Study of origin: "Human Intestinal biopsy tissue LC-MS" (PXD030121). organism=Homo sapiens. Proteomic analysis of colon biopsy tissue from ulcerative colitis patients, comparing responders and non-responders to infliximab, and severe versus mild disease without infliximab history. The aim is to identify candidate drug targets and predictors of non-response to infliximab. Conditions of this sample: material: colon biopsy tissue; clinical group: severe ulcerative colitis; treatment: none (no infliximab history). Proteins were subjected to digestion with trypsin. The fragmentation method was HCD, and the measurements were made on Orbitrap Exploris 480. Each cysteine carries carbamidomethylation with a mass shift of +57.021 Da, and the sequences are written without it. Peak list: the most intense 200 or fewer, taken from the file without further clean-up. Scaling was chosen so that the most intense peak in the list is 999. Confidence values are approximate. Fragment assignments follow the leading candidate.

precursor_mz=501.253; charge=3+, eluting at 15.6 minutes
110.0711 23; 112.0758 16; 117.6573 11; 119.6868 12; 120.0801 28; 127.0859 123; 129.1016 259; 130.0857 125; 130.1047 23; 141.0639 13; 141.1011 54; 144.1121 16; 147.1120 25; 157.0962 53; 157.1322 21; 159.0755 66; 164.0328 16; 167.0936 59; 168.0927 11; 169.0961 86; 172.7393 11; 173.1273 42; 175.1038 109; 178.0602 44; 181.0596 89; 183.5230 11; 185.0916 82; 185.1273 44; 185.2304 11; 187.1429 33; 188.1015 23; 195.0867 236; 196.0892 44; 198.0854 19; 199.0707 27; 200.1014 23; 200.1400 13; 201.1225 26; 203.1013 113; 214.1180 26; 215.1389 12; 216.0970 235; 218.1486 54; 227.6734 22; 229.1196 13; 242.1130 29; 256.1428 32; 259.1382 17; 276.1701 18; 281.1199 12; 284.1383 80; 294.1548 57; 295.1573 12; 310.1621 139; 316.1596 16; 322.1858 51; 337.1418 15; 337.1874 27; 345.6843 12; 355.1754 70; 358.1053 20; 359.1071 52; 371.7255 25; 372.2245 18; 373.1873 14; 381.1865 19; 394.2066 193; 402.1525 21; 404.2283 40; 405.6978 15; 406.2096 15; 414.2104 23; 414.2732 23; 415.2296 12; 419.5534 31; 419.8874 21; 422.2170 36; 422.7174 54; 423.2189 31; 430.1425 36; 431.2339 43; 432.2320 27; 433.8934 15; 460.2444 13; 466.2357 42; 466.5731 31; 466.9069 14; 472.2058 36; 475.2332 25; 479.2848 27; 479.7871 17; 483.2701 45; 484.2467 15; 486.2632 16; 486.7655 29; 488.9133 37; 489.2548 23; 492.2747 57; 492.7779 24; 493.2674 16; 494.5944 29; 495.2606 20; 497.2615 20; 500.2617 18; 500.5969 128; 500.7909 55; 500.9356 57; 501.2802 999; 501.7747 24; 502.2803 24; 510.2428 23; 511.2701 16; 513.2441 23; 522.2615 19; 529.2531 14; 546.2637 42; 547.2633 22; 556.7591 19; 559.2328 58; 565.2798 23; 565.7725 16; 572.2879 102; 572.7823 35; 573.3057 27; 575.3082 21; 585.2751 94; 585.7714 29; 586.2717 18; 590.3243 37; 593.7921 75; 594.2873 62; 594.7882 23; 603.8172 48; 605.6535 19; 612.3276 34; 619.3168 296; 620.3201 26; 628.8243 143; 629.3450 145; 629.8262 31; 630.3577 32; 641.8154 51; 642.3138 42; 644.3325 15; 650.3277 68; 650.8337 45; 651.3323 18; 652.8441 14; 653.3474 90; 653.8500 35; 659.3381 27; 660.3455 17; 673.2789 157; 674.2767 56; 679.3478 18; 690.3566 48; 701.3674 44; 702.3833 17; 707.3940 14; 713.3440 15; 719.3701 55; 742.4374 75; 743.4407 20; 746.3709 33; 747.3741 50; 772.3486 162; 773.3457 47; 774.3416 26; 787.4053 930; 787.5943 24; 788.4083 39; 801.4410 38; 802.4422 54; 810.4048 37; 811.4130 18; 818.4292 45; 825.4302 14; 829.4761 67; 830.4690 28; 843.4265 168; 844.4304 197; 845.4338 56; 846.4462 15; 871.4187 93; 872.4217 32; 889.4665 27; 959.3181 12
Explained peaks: y3 +CHR at 472.2058, y4 +S at 559.2328, y5 +N at 673.2789, y5++ at 337.1418, y6 +V at 772.3486, y7 +V at 871.4187, y9++ +SK[Carbamyl] at 565.2798, y10++ +G at 593.7921, y11++ +L at 650.3277, b2 +TT at 203.1013, b5 +LGS at 460.2444, b8 +K[Carbamyl]VV at 829.4761, y8-NH3++ at 513.2441, y9-NH3++ at 556.7591, y10-NH3++ at 585.2751, y11-NH3++ at 641.8154, b2-H2O at 185.0916, a2 at 175.1038, immonium H at 110.0711, y10-NH3++ 13C at 585.7714, y10-NH3++ 13C2 at 586.2717, y11-NH3++ 13C at 642.3138, y11++ 13C at 650.8337, y11++ 13C2 at 651.3323, y5 13C at 674.2767, y6 13C at 773.3457, y7 13C at 872.4217
Ranked matches:
#1 TTLGSK[Carbamyl]VVNSCHR - favoured, 80%